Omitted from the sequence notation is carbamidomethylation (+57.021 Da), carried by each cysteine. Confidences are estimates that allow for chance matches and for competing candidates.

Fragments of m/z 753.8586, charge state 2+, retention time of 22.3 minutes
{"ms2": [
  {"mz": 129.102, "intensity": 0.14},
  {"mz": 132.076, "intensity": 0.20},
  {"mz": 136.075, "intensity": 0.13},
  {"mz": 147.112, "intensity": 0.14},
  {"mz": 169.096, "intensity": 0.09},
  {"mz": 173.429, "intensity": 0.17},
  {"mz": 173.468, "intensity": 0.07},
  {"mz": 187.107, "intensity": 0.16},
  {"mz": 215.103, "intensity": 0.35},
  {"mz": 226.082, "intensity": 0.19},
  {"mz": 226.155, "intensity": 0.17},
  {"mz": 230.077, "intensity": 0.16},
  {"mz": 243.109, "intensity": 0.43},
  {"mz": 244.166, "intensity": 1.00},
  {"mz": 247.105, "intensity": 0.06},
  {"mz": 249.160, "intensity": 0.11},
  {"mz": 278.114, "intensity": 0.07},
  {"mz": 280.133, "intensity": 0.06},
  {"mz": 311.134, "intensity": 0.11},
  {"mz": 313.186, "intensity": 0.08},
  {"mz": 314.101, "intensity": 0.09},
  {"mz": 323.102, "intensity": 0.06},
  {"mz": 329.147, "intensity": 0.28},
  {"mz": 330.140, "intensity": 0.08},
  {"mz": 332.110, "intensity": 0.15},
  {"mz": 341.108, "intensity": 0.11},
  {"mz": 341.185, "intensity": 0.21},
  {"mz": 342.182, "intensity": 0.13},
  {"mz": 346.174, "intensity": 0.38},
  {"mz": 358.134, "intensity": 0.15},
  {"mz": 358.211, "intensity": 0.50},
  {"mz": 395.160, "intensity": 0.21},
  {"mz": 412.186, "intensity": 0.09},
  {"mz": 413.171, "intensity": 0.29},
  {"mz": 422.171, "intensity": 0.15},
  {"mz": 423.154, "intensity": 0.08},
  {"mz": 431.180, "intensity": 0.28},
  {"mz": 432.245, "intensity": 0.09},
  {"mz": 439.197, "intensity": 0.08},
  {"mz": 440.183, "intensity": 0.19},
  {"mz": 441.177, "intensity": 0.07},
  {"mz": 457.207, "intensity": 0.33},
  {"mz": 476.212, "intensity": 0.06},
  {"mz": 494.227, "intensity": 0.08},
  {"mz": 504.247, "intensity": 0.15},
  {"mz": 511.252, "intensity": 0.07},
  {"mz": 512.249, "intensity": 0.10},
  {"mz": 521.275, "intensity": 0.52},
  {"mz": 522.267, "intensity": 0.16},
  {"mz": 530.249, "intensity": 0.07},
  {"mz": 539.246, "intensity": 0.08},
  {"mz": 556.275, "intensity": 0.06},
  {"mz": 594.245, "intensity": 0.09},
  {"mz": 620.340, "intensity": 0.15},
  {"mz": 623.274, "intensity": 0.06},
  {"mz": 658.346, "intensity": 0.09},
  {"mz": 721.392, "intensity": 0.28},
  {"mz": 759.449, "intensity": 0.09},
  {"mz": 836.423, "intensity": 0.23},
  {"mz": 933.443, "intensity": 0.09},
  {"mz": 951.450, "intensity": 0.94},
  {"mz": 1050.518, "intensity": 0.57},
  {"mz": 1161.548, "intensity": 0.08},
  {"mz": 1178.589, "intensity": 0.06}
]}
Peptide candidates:
1. VDNQVDDTVYNPK | 0.99
PTMs: none
Elemental formula: C64H99N17O25
Error: +1.9 ppm
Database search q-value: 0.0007
Peak identities: 129.10 (y1-H2O) | 136.08 (imm(Y)) | 147.11 (y1) | 187.11 (a2) | 215.10 (b2) | 226.16 (y2-H2O) | 230.08 (int DN) | 243.11 (int NQ) | 244.17 (y2) | 278.11 (int YN) | 311.13 (b3-H2O) | 314.10 (int DDT-H2O) | 329.15 (b3) | 332.11 (int DDT) | 341.19 (y3-NH3) | 358.21 (y3) | 431.18 (int VDDT) | 439.20 (b4-H2O) | 440.18 (b4-NH3) | 457.21 (b4) | 504.25 (y4-NH3) | 521.28 (y4) | 539.25 (b5-NH3) | 556.28 (b5) | 620.34 (y5) | 721.39 (y6) | 836.42 (y7) | 933.44 (y8-H2O) | 951.45 (y8) | 1050.52 (y9) | 1161.55 (y10-NH3) | 1178.59 (y10)

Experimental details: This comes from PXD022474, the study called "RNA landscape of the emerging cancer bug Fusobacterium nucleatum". The sample derives from Fusobacterium nucleatum subsp. nucleatum ATCC 23726. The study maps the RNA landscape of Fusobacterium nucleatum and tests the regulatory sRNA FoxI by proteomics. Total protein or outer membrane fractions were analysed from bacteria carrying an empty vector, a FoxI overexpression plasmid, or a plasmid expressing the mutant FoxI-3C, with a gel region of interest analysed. Recorded for this sample: strain: ATCC 23726. Digestion of the proteins employed trypsin. These are HCD spectra acquired on Orbitrap Fusion.